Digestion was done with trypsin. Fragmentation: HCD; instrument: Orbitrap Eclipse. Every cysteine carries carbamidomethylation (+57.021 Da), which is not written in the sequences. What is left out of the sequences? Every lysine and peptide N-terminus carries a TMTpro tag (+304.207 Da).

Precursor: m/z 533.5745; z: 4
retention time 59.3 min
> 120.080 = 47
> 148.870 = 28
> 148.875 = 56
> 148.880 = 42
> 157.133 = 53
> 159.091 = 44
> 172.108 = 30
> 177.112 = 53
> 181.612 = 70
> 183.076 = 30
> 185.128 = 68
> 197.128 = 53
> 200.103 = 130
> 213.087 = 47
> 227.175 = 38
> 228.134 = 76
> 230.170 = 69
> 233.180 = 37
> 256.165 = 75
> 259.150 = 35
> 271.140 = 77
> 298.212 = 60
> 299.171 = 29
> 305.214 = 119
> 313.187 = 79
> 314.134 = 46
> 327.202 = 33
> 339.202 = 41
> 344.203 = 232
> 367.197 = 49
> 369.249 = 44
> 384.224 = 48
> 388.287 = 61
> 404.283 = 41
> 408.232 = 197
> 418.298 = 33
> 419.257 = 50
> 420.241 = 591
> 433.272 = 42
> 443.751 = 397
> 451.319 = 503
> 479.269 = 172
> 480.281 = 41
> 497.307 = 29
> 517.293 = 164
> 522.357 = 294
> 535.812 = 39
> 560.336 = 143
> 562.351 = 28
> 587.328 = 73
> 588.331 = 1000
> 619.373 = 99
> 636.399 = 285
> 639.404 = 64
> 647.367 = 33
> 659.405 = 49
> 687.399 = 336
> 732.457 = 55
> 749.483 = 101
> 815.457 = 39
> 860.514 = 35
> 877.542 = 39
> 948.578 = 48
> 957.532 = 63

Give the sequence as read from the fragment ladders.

With m/z 533.5745 and charge 4+, the precursor has a neutral mass of 2130.269 Da.

Beginning at water plus a proton (19.018), read the y ions from the C-terminus:
y1 451.319: +432.301 = K(+304.21)
y2 522.357: +71.038 = A
y3 636.399: +114.042 = N
y4 749.483: +113.084 = L/I
y5 877.542: +128.059 = Q
y6 948.578: +71.036 = A
Gap from the last y ion to MH+: 1182.70 = residues left unassigned

b ladder as read from the N-terminus, with a proton (1.007) as the base:
b1 420.241: +419.234 = D with the terminal +304.21
b2 517.293: +97.052 = P
b3 588.331: +71.038 = A
b4 687.399: +99.068 = V
b5 815.457: +128.058 = Q
b7 957.532: +142.075 = maybe A + A

b 957.532 plus y 948.578 differs from the neutral mass plus two protons by 226.17 = maybe L/I + L/I

Sequence with mass gaps: DPAVQ[142.075 Da][226.17 Da]AQLNAK. Mass does not tell L from I, so L stands for either.

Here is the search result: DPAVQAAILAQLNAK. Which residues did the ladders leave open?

142.075: AA, 142.074 by calculation
226.17: IL, 226.168 by calculation
Its calculated mass is 2130.266 Da, and the precursor gives 2130.269.

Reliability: 99%
Peaks accounted for: {"y1": 451.319, "y2": 522.357, "y3": 636.399, "y4": 749.483, "y5": 877.542, "y6": 948.578, "b1": 420.241, "b2": 517.293, "b3": 588.331, "b4": 687.399, "b5": 815.457, "b7": 957.532, "y3-NH3": 619.373, "y4-NH3": 732.457, "y5-NH3": 860.514, "a3": 560.336, "a4": 659.405, "internal AI-CO": 157.133, "internal QA-CO": 172.108, "internal AI": 185.128, "internal QA": 200.103, "internal IL": 227.175, "internal VQ": 228.134, "internal AAI": 256.165, "internal QAA": 271.140, "internal AIL": 298.212, "internal AVQ": 299.171, "internal LAQ": 313.187, "internal AAIL": 369.249, "internal QAAI": 384.224, "intact tag": 305.214}